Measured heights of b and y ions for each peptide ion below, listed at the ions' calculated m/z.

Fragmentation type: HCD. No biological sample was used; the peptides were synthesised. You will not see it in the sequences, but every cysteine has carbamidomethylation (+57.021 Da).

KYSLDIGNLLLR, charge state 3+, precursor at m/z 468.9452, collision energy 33
175.119	39	y1
201.147	2	y3²⁺
257.689	2	y4²⁺
288.203	75	y2
292.166	8	b2
304.158	2	b5²⁺
379.198	7	b3
401.287	100	y3
492.282	12	b4
502.774	1	b9²⁺
514.371	45	y4
607.309	98	b5
628.414	38	y5
685.436	50	y6
720.393	11	b6
777.414	13	b7
798.520	3	y7
891.457	20	b8
1004.541	3	b9

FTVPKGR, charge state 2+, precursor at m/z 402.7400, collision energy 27
175.119	1	y1
229.148	14	y4²⁺
232.140	1	y2
249.123	19	b2
278.682	14	y5²⁺
329.206	5	y6²⁺
360.235	3	y3
457.288	100	y4
556.357	24	y5
657.404	11	y6

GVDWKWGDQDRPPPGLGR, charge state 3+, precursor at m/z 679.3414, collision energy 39
157.097	36	b2
175.119	100	y1
272.124	26	b3
298.679	7	y6²⁺
425.256	35	y8²⁺
482.770	12	y9²⁺
499.299	10	y5
546.799	43	y10²⁺
596.352	18	y6
604.313	12	y11²⁺
632.823	46	y12²⁺
693.404	76	y7
725.863	97	y13²⁺
789.910	37	y14²⁺
882.950	8	y15²⁺
931.453	11	b17²⁺
940.464	13	y16²⁺

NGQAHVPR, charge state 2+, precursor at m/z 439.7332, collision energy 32
172.072	21	b2
175.119	18	y1
254.653	36	y4²⁺
272.172	100	y2
290.172	19	y5²⁺
300.130	32	b3
354.201	5	y6²⁺
371.167	7	b4
371.240	57	y3
382.712	37	y7²⁺
508.226	13	b5
508.299	82	y4
579.336	100	y5
607.295	10	b6
707.395	17	y6
764.416	10	y7

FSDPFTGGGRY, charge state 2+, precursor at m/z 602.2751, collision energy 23
182.081	4	y1
235.108	21	b2
350.135	42	b3
379.185	2	y7²⁺
395.204	3	y3
427.711	100	y8²⁺
447.187	5	b4
452.225	8	y4
485.225	60	y9²⁺
509.247	40	y5
511.738	6	b10²⁺
528.741	3	y10²⁺
594.256	10	b5
610.294	35	y6
695.304	13	b6
752.325	3	b7
757.363	14	y7
809.346	1	b8
854.416	90	y8
969.442	31	y9
1056.474	11	y10

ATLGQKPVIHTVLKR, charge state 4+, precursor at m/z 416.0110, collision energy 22
173.092	12	b2
175.119	2	y1
308.711	1	y5²⁺
354.898	2	y9³⁺
377.240	2	y6²⁺
453.610	5	b13³⁺
459.289	36	y12³⁺
496.984	100	y13³⁺
515.366	2	y4
530.667	29	y14³⁺
531.843	11	y9²⁺
595.890	3	y10²⁺
616.414	4	y5
688.430	4	y12²⁺

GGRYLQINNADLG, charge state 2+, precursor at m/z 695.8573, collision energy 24
189.123	29	y2
271.151	4	b3
304.150	10	y3
375.187	4	y4
434.215	4	b4
451.746	4	b8²⁺
489.230	4	y5
508.767	18	b9²⁺
544.286	37	b10²⁺
547.299	25	b5
601.799	100	b11²⁺
603.273	11	y6
658.341	34	b12²⁺
675.357	37	b6
716.357	6	y7
788.441	51	b7
844.416	3	y8
902.484	20	b8
957.500	1	y9
1016.527	12	b9
1087.564	23	b10
1202.591	49	b11

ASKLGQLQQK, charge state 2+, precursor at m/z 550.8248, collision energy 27
147.113	11	y1
159.076	5	b2
275.171	13	y2
287.171	20	b3
400.255	38	b4
403.230	8	y3
457.277	5	b5
471.790	61	y8²⁺
477.772	2	b9²⁺
515.306	29	y9²⁺
516.314	13	y4
585.336	6	b6
644.373	8	y5
698.420	6	b7
701.394	100	y6
814.478	75	y7
826.478	10	b8
942.573	7	y8
954.537	8	b9

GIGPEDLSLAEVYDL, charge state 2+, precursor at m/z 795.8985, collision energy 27
132.102	41	y1
171.113	5	b2
228.134	6	b3
247.129	100	y2
325.187	4	b4
410.192	47	y3
454.230	5	b5
509.261	9	y4
569.257	15	b6
638.303	10	y5
682.341	23	b7
769.373	13	b8
822.424	5	y7
882.457	22	b9
953.494	18	b10
1082.536	61	b11
1181.605	44	b12
1344.668	12	b13
1459.695	9	b14

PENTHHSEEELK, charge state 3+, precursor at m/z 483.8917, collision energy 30
147.113	69	y1
227.103	30	b2
260.197	76	y2
290.130	4	b5²⁺
341.146	11	b3
358.659	18	b6²⁺
389.239	9	y3
402.175	13	b7²⁺
436.211	65	y7²⁺
442.193	5	b4
466.696	11	b8²⁺
504.741	27	y8²⁺
518.282	9	y4
531.218	44	b9²⁺
555.265	11	y9²⁺
579.252	36	b5
595.739	95	b10²⁺
612.286	68	y10²⁺
647.325	14	y5
652.281	10	b11²⁺
676.807	100	y11²⁺
716.311	10	b6
734.357	67	y6
871.416	38	y7
1008.474	4	y8
1190.471	11	b10

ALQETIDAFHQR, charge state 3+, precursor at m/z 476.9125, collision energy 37
175.119	26	y1
185.128	20	b2
220.622	16	y3²⁺
294.156	11	y4²⁺
303.178	33	y2
313.187	3	b3
329.675	14	y5²⁺
387.188	24	y6²⁺
440.236	53	y3
443.730	8	y7²⁺
494.254	5	y8²⁺
587.305	39	y4
658.342	74	y5
773.369	100	y6
886.453	21	y7
987.501	23	y8
989.494	2	b9
1116.543	5	y9

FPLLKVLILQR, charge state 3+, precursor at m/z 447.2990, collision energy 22
175.119	9	y1
208.634	5	y3²⁺
245.128	12	b2
265.176	5	y4²⁺
303.178	14	y2
358.213	5	b3
371.253	5	y6²⁺
406.276	9	b7²⁺
416.262	38	y3
435.300	7	y7²⁺
462.818	10	b8²⁺
471.297	5	b4
491.842	14	y8²⁺
529.346	34	y4
548.384	67	y9²⁺
596.911	100	y10²⁺
599.392	7	b5
642.430	17	y5
698.460	3	b6
741.498	9	y6
811.544	5	b7

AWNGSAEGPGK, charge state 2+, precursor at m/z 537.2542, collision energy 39
147.113	13	y1
204.134	12	y2
258.124	48	b2
301.187	64	y3
358.208	100	y4
487.251	30	y5
558.288	21	y6
645.320	15	y7
702.342	44	y8
816.385	72	y9